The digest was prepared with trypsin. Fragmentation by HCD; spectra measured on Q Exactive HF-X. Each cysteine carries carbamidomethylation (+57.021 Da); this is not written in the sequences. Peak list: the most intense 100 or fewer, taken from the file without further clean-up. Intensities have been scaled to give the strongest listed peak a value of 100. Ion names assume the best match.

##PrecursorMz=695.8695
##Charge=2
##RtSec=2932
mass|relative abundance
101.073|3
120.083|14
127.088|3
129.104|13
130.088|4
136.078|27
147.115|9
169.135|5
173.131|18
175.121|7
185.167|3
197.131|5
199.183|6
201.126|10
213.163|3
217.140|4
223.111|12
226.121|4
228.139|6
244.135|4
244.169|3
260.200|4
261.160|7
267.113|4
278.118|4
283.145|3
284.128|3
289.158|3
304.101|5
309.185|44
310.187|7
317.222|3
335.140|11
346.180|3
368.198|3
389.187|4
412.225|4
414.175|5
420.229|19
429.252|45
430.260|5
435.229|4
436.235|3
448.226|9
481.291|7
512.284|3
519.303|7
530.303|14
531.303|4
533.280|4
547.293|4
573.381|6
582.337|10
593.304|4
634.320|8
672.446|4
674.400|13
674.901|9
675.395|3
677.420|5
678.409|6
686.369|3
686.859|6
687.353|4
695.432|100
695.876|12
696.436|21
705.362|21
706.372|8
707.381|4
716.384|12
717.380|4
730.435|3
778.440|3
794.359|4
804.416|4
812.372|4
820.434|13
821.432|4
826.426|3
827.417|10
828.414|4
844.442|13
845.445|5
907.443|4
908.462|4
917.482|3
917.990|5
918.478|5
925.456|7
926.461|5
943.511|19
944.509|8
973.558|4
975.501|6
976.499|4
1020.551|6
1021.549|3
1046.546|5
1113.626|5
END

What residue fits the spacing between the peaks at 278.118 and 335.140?
The peaks are 57.022 apart, matching glycine (G) with residue mass 57.021.

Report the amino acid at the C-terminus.
The residue is lysine (K).

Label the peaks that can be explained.
147.115 y_1; 261.160 y_2; 429.252 y_4; 530.303 y_5; 716.384 y_6; 844.442 y_7; 943.511 y_8; 1113.626 y_10; 278.118 b_3; 335.140 b_4; 448.226 b_5; 547.293 b_6; 129.104 y_1-H2O; 130.088 y_1-NH3; 244.135 y_2-NH3; 412.225 y_4-NH3; 826.426 y_7-H2O; 827.417 y_7-NH3; 420.229 a_5; 519.303 a_6; 686.859 parent-H2O(2+); 687.353 parent-NH3(2+); 283.145 internal PAN; 101.073 immonium Q; 136.078 immonium Y; 531.303 y_5+i; 828.414 y_7-NH3+i; 845.445 y_7+i; 944.509 y_8+i

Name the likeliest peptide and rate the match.
GGYGLVQWTPANK, 0.99

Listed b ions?
b3, b4, b5 and b6.

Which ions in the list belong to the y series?
y1, y2, y4, y5, y6, y7, y8 and y10.